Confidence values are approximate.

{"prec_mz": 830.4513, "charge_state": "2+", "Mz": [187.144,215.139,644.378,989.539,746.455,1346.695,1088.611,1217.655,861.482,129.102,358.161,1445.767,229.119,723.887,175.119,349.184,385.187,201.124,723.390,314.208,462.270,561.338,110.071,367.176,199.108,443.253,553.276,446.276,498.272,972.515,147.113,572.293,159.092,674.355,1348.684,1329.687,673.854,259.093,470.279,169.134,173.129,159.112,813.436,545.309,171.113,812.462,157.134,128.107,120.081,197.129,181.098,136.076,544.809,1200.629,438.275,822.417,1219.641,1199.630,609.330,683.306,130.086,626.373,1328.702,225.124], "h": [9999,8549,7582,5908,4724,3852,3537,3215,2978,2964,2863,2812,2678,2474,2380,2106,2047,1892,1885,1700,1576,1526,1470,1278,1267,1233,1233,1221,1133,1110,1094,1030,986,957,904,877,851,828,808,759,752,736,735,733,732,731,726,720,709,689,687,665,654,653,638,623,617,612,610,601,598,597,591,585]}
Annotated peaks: a2 187.144; b2 215.139; y9 989.539; y7 746.455; y12 1346.695; y10 1088.611; y11 1217.655; y8 861.482; int(VEE) 358.161; y13 1445.767; int(VE) 229.119; y13++ iso1 723.887; y1 175.119; y3 349.184; int(IS) 201.124; y13++ 723.390; b3 314.208; y4 462.270; y5 561.338; b4 443.253; y9-NH3 972.515; b5 572.293; y12++ iso1 674.355; y12++ 673.854; int(EE) 259.093; int(IS-CO) 173.129; y10++ iso1 545.309; b2-H2O 197.129; y10++ 544.809; y11-NH3 1200.629; y11++ 609.330
ID: TIVEEVQDGKVISSR [99%]
Modified residues: none
Molecular formula: C70H122N20O26
Monoisotopic mass: 1658.8839 Da
Mass error: +2.5 ppm
Backbone bonds with an ion: 11 of 14
Protein match: Keratin, type I cytoskeletal 17 (KRT17, Q04695)
Location: 410-424
Measured neutral mass: 1658.888 Da
Residues the ladder does not order: T1-I2, G9-K10

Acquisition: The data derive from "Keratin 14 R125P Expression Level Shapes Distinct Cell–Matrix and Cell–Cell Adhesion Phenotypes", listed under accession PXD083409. Source species: Homo sapiens. Experimental condition: material: integrin adhesion complexes from keratinocytes; time: 72 h culture; extract: DTBP-crosslinked integrin adhesion complex isolation, in-gel trypsin digestion. Proteins were proteolysed with trypsin. Data acquired on Q Exactive HF.